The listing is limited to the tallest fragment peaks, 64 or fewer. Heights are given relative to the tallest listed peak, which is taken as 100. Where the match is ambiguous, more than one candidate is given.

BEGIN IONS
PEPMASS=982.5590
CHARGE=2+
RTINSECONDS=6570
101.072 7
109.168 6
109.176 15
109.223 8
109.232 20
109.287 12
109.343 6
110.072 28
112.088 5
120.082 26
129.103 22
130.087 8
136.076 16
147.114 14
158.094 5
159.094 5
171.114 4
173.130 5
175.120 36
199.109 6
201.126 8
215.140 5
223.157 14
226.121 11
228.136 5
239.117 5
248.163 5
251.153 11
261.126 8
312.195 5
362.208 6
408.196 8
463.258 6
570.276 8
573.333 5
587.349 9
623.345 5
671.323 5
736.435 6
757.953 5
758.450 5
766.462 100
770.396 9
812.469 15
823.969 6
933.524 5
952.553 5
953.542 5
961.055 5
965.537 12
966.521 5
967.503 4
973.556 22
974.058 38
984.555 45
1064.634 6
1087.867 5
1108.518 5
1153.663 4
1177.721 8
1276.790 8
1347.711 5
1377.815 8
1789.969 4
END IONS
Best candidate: LGFDHTVILRPGALLGER
Est. probability: 0.99
Lower-ranked matches: n/a
Mods: none
Formula: C89H146N26O24
Monoisotopic mass: 1963.1003 Da
Precursor error: +1.6 ppm
Bonds covered: 9 of 17
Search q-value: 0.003
Protein: Protein FMP52, mitochondrial (FMP52, Q5AP65)
Measured neutral mass: 1963.103 Da
Residues whose order the peaks leave open: L1-G2, I8-R10, P11-A13, L14-E17
Annotated peaks:
  766.462 y14^2+
  974.058 prec-NH3^2+
  175.120 y1
  110.072 H immonium
  120.082 F immonium
  973.556 prec-H2O^2+
  812.469 y8
  226.121 internal PGA
  770.396 b7
  587.349 y5
  1377.815 y13-NH3
  201.126 internal TV
  1177.721 y11-NH3
  1276.790 y12-NH3
  570.276 b5
  823.969 y15^2+
  1064.634 y10-NH3
  173.130 internal TV-CO
  112.088 R-NH3 immonium
  239.117 internal HT
  758.450 y14-NH3^2+ 13C
  757.953 y14-NH3^2+
  158.094 y1-NH3
  671.323 b6
  171.114 b2
  1789.969 b17

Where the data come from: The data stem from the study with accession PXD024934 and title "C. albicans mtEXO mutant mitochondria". Organism: Candida albicans. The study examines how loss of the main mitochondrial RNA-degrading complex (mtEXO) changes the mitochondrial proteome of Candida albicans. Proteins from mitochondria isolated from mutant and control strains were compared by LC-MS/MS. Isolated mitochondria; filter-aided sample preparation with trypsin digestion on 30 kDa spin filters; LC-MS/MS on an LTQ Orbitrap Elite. For digestion, trypsin was used. These are HCD spectra acquired on LTQ Orbitrap Elite.